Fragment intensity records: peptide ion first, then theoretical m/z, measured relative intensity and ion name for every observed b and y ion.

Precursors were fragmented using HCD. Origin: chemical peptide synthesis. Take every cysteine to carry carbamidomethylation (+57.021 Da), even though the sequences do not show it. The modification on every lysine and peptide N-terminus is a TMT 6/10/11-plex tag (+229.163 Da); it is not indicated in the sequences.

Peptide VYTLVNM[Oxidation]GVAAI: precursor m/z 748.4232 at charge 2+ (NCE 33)
132.1019: 7 "y1";
203.1390: 8 "y2";
274.1761: 4 "y3";
329.2386: 5 "b1";
492.3019: 8 "b2";
593.3496: 15 "b3";
706.4337: 62 "b4";
805.5021: 100 "b5";
919.5450: 45 "b6";
1066.5804: 9 "b7";
1123.6019: 26 "b8";
1222.6703: 6 "b9"

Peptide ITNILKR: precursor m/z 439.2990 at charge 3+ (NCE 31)
175.1190: 100 "y1";
266.6920: 6 "y2^2";
323.2341: 4 "y3^2";
343.2543: 17 "b1";
379.7761: 7 "y4^2";
436.7976: 4 "y5^2";
444.3019: 9 "b2";
487.3214: 24 "y6^2";
532.3768: 2 "y2";
558.3448: 50 "b3";
571.3891: 57 "b6^2";
645.4609: 2 "y3";
671.4290: 24 "b4";
784.5130: 5 "b5";
973.6356: 3 "y6"

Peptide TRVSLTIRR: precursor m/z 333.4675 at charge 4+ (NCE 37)
175.1190: 100 "y1";
222.6557: 5 "y3^2";
244.1631: 31 "b2^2";
273.1795: 8 "y4^2";
282.1836: 2 "y7^3";
293.6974: 7 "b3^2";
329.7216: 9 "y5^2";
331.2179: 21 "b1";
334.2173: 3 "y8^3";
337.2133: 43 "b4^2";
373.2376: 36 "y6^2";
386.2503: 4 "b8^3";
393.7554: 8 "b5^2";
422.7718: 24 "y7^2";
444.2792: 7 "b6^2";
487.3190: 4 "b2";
500.8224: 3 "y8^2";
545.3518: 8 "y4";
586.3874: 1 "b3";
673.4194: 4 "b4";
745.4679: 2 "y6";
786.5035: 1 "b5";
844.5363: 1 "y7";
887.5512: 1 "b6"

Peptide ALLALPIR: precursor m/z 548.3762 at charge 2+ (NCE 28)
175.1190: 100 "y1";
301.2073: 38 "b1";
385.2558: 14 "y3";
414.2914: 26 "b2";
498.3398: 8 "y4";
527.3754: 33 "b3";
569.3770: 31 "y5";
598.4125: 32 "b4";
682.4610: 21 "y6";
711.4966: 70 "b5";
795.5451: 23 "y7";
808.5494: 5 "b6";
921.6335: 24 "b7"